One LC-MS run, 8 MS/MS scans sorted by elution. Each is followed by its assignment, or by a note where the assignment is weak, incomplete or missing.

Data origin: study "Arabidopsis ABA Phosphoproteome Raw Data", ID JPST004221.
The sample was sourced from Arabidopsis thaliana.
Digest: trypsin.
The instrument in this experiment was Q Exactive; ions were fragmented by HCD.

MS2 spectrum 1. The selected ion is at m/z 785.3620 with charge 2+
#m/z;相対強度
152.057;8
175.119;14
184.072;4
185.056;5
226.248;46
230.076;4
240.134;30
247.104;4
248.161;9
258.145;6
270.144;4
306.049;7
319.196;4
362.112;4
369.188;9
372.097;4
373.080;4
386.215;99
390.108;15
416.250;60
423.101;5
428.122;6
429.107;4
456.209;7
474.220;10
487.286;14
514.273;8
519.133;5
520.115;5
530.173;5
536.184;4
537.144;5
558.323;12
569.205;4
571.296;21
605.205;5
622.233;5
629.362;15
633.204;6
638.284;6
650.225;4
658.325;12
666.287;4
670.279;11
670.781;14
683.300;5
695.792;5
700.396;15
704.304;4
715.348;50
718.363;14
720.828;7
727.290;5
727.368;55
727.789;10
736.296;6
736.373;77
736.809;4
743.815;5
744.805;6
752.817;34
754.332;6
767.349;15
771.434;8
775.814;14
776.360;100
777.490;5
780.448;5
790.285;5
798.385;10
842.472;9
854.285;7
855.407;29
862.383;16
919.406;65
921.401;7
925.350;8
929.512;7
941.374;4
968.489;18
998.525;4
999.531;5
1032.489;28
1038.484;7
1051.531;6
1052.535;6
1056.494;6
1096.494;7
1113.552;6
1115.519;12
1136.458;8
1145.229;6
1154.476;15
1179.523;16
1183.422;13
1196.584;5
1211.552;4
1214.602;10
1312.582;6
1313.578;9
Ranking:
- EKTDS(ph)SAAAAAAPATK: medium
- EKTDSS(ph)AAAAAAPATK: very low
The site of the modification is ambiguous.
What each peak is (first sequence): 776.360 (precursor-H2O^2) | 386.215 (y9^2) | 736.373 (precursor-H3PO4^2) | 416.250 (y4) | 240.134 (b2-H2O) | 629.362 (y7) | 700.396 (y8) | 1154.476 (b12) | 487.286 (y5) | 558.323 (y6) | 1214.602 (y14-H3PO4) | 474.220 (b4) | 248.161 (y2) | 1313.578 (y14 M+1) | 842.472 (y10) | 1136.458 (b12-H2O) | 771.434 (y9) | 456.209 (b4-H2O) | 929.512 (y11) | 720.828 (y15^2) | 1096.494 (y12) | 1056.494 (b12-H3PO4) | 1312.582 (y14) | 258.145 (b2) | 1113.552 (y13-H3PO4) | 999.531 (y12-H3PO4 M+1) | 1211.552 (y13) | 270.144 (int PAT) | 319.196 (y3) | 941.374 (b9) | 998.525 (y12-H3PO4)

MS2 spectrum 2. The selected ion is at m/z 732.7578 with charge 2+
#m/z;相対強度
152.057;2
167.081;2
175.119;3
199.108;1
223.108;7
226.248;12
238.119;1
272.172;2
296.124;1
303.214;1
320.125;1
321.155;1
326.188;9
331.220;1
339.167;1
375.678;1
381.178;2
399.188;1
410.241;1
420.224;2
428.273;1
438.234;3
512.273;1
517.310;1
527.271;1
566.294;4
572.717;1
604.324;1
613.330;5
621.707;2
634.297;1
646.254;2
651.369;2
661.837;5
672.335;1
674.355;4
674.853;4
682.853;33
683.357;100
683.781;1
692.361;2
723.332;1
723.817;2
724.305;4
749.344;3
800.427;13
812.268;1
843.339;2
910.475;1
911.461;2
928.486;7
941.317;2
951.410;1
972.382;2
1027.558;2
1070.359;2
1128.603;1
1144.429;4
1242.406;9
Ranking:
- KEES(ph)EEEEGDFG: fairly high
What each peak is: 1242.406 (b10) | 223.108 (y2) | 1144.429 (b10-H3PO4) | 1070.359 (b8) | 972.382 (b8-H3PO4) | 941.317 (b7) | 646.254 (b11-H3PO4^2) | 621.707 (b10^2) | 843.339 (b7-H3PO4) | 572.717 (b10-H3PO4^2) | 812.268 (b6) | 320.125 (y3-H2O)

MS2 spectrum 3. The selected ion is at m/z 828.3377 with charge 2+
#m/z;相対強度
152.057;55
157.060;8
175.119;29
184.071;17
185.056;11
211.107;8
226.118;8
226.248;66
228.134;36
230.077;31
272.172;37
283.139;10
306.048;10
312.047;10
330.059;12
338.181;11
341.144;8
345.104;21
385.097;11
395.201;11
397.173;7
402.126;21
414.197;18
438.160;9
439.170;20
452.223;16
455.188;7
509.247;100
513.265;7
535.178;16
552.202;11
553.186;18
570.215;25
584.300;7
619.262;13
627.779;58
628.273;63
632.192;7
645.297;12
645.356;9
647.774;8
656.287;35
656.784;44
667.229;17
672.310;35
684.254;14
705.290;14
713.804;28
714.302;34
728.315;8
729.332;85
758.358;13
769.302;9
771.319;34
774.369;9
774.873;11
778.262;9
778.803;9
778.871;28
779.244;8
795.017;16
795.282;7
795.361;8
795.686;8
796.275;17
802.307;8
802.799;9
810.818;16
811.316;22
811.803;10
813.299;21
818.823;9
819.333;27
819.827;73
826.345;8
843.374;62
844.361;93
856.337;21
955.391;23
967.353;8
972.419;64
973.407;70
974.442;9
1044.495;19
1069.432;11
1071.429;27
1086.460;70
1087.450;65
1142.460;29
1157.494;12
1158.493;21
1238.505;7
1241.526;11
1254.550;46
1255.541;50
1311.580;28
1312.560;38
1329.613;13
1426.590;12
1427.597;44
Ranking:
- NN(deam)DGPANENGYGGGYR: medium
- N(deam)NDGPANENGYGGGYR: very low
The site of the modification is ambiguous.
What each peak is (first sequence): 509.247 (y5) | 729.332 (y7) | 819.827 (precursor-NH3^2) | 1086.460 (y10) | 972.419 (y9) | 843.374 (y8) | 627.779 (y12^2) | 1254.550 (y12) | 656.784 (y13^2 M+1) | 656.287 (y13^2) | 672.310 (y6) | 714.302 (y14^2 M+1) | 771.319 (y15^2) | 230.077 (b2) | 175.119 (y1) | 713.804 (y14^2) | 1311.580 (y13) | 819.333 (precursor-H2O^2) | 570.215 (b6) | 955.391 (y9-NH3) | 345.104 (b3) | 402.126 (b4) | 813.299 (b8) | 553.186 (b6-NH3) | 667.229 (b7-NH3) | 796.275 (b8-NH3) | 452.223 (y4) | 705.290 (y14-NH3^2) | 684.254 (b7) | 619.262 (y12-NH3^2) | 1426.590 (y14) | 1157.494 (y11) | 552.202 (b6-H2O) | 385.097 (b4-NH3) | 395.201 (y3) | 338.181 (y2) | 1069.432 (y10-NH3) | 283.139 (int PAN) | 226.118 (int GPA) | 826.345 (y8-NH3) | 341.144 (int DGPA) | 647.774 (y13-NH3^2) | 795.282 (b8-H2O)

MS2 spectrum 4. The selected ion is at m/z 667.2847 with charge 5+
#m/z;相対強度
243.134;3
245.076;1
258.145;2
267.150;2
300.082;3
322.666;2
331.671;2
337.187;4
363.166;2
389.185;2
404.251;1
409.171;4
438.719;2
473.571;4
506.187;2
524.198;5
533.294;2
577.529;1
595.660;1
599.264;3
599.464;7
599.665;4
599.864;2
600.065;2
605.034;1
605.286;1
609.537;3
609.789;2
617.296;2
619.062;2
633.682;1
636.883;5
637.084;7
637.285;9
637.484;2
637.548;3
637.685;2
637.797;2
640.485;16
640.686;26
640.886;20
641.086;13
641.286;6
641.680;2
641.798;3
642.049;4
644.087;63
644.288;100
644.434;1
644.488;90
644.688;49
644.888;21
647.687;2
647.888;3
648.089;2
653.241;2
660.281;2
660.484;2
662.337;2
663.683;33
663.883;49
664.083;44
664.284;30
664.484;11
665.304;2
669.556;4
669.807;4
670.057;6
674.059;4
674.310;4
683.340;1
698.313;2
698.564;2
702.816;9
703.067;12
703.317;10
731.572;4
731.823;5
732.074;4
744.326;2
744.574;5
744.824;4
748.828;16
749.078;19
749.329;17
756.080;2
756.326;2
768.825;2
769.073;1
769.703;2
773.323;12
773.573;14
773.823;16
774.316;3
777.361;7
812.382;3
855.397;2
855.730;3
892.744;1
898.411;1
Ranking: unidentified

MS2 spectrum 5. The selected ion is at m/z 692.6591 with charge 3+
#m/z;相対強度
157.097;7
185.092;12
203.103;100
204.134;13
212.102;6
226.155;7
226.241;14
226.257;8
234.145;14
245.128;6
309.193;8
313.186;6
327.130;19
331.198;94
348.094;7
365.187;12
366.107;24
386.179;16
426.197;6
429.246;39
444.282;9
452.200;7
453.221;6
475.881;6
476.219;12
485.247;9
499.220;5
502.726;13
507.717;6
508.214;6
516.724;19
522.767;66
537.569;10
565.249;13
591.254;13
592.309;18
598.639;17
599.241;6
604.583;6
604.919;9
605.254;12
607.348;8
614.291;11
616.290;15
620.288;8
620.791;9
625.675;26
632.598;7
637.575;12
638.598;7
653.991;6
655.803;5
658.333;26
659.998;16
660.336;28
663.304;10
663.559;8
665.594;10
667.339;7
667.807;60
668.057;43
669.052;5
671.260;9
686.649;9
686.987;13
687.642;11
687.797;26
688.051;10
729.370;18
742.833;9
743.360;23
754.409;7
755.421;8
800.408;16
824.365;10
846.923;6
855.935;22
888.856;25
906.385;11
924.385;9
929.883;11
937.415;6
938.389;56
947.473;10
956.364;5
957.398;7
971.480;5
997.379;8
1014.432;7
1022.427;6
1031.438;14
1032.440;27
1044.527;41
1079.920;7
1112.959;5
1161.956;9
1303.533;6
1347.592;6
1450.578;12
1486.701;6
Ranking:
- PST(ph)PKPNTEPFAHYPQGK: fairly high
- PS(ph)TPKPNTEPFAHYPQGK: very low
The site of the modification is ambiguous.
What each peak is (first sequence): 522.767 (y9^2) | 1044.527 (y9) | 429.246 (y4) | 660.336 (precursor-H3PO4^3 M+1) | 1032.440 (b9) | 366.107 (b3) | 743.360 (y13^2) | 855.935 (y15^2) | 516.724 (b9^2) | 592.309 (y5) | 729.370 (y6) | 659.998 (precursor-H3PO4^3) | 800.408 (y7) | 616.290 (int PFAHY) | 204.134 (y2) | 686.987 (precursor-NH3^3) | 565.249 (b10^2) | 591.254 (b5) | 365.187 (y6^2) | 185.092 (b2) | 947.473 (y8) | 824.365 (b14^2) | 686.649 (precursor-H2O^3) | 742.833 (b13^2) | 1014.432 (b9-H2O) | 348.094 (b3-H2O) | 157.097 (a2) | 667.339 (int PKPNTE) | 452.200 (b8^2) | 508.214 (b9-NH3^2) | 1347.592 (b12) | 507.717 (b9-H2O^2) | 846.923 (y15-H2O^2) | 453.221 (int PFAH)

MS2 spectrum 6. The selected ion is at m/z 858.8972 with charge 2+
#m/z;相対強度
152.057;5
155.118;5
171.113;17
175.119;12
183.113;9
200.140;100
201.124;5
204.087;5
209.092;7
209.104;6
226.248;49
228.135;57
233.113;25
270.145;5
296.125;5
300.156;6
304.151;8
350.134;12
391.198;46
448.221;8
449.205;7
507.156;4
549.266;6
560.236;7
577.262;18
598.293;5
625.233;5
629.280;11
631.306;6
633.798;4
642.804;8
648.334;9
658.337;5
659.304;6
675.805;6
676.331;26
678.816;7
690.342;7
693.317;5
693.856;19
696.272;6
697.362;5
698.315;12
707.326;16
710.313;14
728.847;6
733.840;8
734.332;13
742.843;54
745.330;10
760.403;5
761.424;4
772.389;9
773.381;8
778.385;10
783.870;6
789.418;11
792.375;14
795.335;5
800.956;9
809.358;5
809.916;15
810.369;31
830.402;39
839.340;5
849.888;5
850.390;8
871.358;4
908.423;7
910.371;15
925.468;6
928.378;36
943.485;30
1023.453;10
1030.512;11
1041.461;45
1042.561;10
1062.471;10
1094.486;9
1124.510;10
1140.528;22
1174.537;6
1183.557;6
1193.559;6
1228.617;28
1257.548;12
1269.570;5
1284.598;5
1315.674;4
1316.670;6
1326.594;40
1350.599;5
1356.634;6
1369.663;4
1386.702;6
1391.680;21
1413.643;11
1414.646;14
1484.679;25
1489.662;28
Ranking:
- NLYGEVIGT(ph)RTEAVD: fairly high
- NLYGEVIGTRT(ph)EAVD: very low
The site of the modification is ambiguous.
What each peak is (first sequence): 200.140 (a2) | 228.135 (b2) | 742.843 (b13^2) | 391.198 (b3) | 1041.461 (y9) | 1326.594 (y12) | 830.402 (y8-H3PO4) | 928.378 (y8) | 943.485 (y9-H3PO4) | 1489.662 (y13) | 1228.617 (y12-H3PO4) | 676.331 (b6) | 1484.679 (b13) | 233.113 (y2) | 1140.528 (y10) | 1391.680 (y13-H3PO4) | 693.856 (b13-H3PO4^2) | 577.262 (b5) | 171.113 (int IG) | 707.326 (b12^2) | 910.371 (y8-H2O) | 809.916 (precursor-H3PO4^2) | 792.375 (b14^2) | 1414.646 (b12 M+1) | 734.332 (b13-NH3^2) | 350.134 (int YGE) | 698.315 (b12-H2O^2) | 1413.643 (b12) | 789.418 (b7) | 1042.561 (y10-H3PO4) | 1023.453 (y9-H2O) | 745.330 (y13^2) | 648.334 (a6) | 772.389 (b7-NH3) | 448.221 (b4) | 733.840 (b13-H2O^2) | 773.381 (y7-H3PO4) | 304.151 (y3) | 642.804 (b11^2) | 850.390 (precursor-NH3^2) | 560.236 (b5-NH3) | 690.342 (y6) | 449.205 (int YGEV) | 1386.702 (b13-H3PO4) | 549.266 (a5) | 659.304 (b6-NH3) | 1183.557 (b10) | 300.156 (int EAV) | 1316.670 (b12-H3PO4 M+1) | 783.870 (b14-NH3^2) | 1269.570 (y11) | 658.337 (b12-H3PO4^2) | 849.888 (precursor-H2O^2) | 1284.598 (b11) | 761.424 (a7) | 871.358 (y7) | 633.798 (b11-H2O^2) | 1315.674 (b12-H3PO4)

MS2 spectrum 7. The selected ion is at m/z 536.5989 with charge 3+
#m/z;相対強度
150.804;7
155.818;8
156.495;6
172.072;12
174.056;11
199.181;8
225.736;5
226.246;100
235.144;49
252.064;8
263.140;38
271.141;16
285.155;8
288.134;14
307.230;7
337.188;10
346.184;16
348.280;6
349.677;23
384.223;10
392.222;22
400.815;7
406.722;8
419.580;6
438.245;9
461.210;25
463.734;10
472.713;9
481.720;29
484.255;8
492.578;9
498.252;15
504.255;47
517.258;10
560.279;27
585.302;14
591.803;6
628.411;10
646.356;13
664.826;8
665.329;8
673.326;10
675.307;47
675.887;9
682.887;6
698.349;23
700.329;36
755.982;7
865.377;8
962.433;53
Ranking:
- VYVGNLPW(kyn)DVDNGR: fairly high
What each peak is: 962.433 (y8) | 235.144 (a2) | 675.307 (y6) | 263.140 (b2) | 481.720 (y8^2) | 560.279 (y5) | 461.210 (y4) | 271.141 (int VGN) | 346.184 (y3) | 646.356 (b6) | 384.223 (int VGNL) | 673.326 (y12^2) | 472.713 (y8-H2O^2) | 865.377 (y7) | 285.155 (int GNL)

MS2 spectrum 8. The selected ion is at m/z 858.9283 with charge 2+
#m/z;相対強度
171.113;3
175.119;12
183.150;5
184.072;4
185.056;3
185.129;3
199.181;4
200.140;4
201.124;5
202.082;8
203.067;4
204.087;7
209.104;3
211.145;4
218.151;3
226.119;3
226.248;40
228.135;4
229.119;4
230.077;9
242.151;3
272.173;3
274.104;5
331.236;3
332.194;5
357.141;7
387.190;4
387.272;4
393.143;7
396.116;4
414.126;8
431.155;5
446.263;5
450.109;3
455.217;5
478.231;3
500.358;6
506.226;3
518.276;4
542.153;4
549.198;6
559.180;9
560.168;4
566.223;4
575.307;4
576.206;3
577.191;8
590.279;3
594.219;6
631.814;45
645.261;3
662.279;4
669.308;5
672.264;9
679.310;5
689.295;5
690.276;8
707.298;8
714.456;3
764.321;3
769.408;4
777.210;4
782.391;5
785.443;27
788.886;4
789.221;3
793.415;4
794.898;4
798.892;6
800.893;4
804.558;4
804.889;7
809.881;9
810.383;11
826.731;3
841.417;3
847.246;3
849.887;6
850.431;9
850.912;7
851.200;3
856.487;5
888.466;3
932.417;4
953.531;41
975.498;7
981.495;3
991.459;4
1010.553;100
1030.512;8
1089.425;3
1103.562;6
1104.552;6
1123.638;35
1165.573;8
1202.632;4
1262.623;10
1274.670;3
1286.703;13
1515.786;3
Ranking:
- SNN(deam)NYLGPAPLEDIAK: medium
- SNNN(deam)YLGPAPLEDIAK: very low
- SN(deam)NNYLGPAPLEDIAK: very low
The site of the modification is ambiguous.
What each peak is (first sequence): 1010.553 (y10) | 953.531 (y9) | 1123.638 (y11) | 785.443 (y7) | 1286.703 (y12) | 230.077 (int NN(deam)) | 690.276 (b6-NH3) | 202.082 (b2) | 707.298 (b6) | 414.126 (b4-NH3) | 577.191 (b5-NH3) | 393.143 (int N(deam)NY) | 594.219 (b5) | 431.155 (b4) | 455.217 (int PLED) | 679.310 (a6) | 446.263 (y4) | 856.487 (y8) | 201.124 (y2-NH3) | 183.150 (int PL-CO) | 689.295 (b6-H2O) | 200.140 (y2-H2O) | 184.072 (b2-H2O) | 566.223 (a5) | 211.145 (int PL) | 575.307 (y5) | 229.119 (int DI) | 932.417 (b9) | 226.119 (int GPA) | 506.226 (int N(deam)NYL) | 576.206 (b5-H2O) | 185.056 (b2-NH3) | 185.129 (int IA) | 331.236 (y3) | 1515.786 (y14) | 764.321 (b7) | 171.113 (int LG) | 218.151 (y2)